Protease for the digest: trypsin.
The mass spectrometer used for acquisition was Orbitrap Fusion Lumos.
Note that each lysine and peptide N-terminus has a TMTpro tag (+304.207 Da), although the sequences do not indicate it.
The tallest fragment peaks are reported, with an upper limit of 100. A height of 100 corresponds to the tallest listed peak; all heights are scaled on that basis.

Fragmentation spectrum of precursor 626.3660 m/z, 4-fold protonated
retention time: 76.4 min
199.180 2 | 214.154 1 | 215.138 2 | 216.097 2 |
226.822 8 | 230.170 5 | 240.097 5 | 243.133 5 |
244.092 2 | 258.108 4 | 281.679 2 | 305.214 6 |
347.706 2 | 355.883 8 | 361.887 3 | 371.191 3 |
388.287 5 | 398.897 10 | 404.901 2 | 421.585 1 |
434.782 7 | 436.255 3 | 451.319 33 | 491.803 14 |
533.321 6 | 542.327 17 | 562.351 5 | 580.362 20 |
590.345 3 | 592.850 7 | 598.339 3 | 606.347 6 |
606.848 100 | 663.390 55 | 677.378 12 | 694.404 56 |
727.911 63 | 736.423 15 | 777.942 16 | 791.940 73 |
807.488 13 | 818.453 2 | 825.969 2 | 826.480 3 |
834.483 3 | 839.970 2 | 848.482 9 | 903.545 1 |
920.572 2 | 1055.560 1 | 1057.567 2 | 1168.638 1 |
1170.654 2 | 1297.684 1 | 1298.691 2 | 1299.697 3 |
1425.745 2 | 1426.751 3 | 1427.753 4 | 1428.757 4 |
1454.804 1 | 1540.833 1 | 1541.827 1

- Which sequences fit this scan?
  MKNTELEQLINEK (0.99)

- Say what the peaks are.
  - int(EL-28), 215.138
- int(NT), 216.097
- int(EQ-18), 240.097
- int(EL), 243.133
- int(NE), 244.092
- int(EQ), 258.108
- y2-18(2+), 281.679
- intact tag, 305.214
- y3(2+), 347.706
- int(LEQ), 371.191
- b2(2+), 434.782
- b1, 436.255
- y1, 451.319
- b3(2+), 491.803
- b4-18(2+), 533.321
- b4(2+), 542.327
- y2-18, 562.351
- y2, 580.362
- b5-17(2+), 598.339
- b5(2+), 606.848
- b6(2+), 663.390
- y3-17, 677.378
- y3, 694.404
- b7(2+), 727.911
- b8(2+), 791.940
- y4, 807.488
- b9-17(2+), 839.970
- b9(2+), 848.482
- y5-17, 903.545
- y5, 920.572
- b7, 1454.804

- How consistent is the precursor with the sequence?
  Calculated m/z: 626.3659; error: +0.2 ppm.

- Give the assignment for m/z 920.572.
  Identity of m/z 920.572: y5 - the last 5 residues (LINEK), charge 1+.